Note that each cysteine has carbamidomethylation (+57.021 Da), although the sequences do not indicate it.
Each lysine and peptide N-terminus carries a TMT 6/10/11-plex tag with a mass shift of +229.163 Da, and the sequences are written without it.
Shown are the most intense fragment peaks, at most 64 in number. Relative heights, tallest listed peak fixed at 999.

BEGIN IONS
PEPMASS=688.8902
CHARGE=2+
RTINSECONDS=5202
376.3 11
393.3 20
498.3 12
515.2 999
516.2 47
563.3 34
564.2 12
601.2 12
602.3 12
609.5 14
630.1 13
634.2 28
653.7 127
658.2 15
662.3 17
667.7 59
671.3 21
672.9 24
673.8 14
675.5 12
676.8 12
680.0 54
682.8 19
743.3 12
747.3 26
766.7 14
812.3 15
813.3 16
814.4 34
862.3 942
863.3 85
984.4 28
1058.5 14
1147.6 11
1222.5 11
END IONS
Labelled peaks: 393.3 [b1]; 515.2 [y5]; 516.2 [y5 isotope]; 563.3 [b3]; 564.2 [b3 isotope]; 634.2 [b4]; 680.0 [prec-H2O++]; 747.3 [b5]; 814.4 [y8]; 862.3 [b6]; 863.3 [b6 isotope]; 984.4 [y10]; 1058.5 [b8]
Best hit: YGLALDPVSGR
Confidence: 0.99
Could also be: none in contention
Formula: C59[13C]4H102N15[15N]O18
Mass error: -0.3 ppm
Explained intensity: 83%
Bond coverage: 6 of 10
Precursor neutral mass: 1375.766 Da
Stretches of unproven order: G2-L3, P7-V8, S9-R11

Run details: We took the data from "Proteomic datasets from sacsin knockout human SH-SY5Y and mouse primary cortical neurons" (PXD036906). Taxon: Mus musculus. Lysates acetone precipitated, reduced, alkylated, trypsin digested, TMT labelled and mixed, high pH reversed-phase fractionated into 24 concatenated fractions; nanoLC C18 on Orbitrap Fusion Lumos in SPS-MS3 mode. The proteins were cleaved with trypsin. These are CID spectra. Fragments were measured at unit resolution, so match them within 0.5 m/z.